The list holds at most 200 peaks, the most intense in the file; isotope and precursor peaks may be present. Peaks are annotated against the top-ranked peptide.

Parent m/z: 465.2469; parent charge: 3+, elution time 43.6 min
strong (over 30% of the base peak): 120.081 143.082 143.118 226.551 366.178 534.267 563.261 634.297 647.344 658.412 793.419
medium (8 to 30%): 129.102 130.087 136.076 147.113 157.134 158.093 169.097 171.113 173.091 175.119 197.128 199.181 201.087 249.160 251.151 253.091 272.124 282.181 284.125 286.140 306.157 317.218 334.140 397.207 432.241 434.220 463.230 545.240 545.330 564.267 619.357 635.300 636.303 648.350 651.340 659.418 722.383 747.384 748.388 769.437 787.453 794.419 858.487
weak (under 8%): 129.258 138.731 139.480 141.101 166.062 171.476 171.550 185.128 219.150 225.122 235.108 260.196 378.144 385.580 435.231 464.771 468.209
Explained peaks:
175.119,y1
306.157,y2
434.220,y3
563.261,y4
634.297,y5
747.384,y6
251.151,b2
366.178,b3
463.230,b4
534.267,b5
158.093,y1-NH3
282.181,internal PAL
284.125,internal DPA
397.207,internal DPAL
564.267,y4 13C
635.300,y5 13C
636.303,y5 13C2
748.388,y6 13C
Best hit: IHDPALLAEQMR (confident, 99%)
Modified residues: none; Calculated mass: 1392.7184 Da; Share of listed intensity explained: 33%; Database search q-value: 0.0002; Observed mass: 1392.719 Da

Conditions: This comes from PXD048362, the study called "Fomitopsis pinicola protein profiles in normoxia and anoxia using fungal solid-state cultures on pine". The sample derives from Fomitopsis pinicola. Proteins were cut into peptides with trypsin. Tandem mass spectra were obtained on Orbitrap Exploris 480.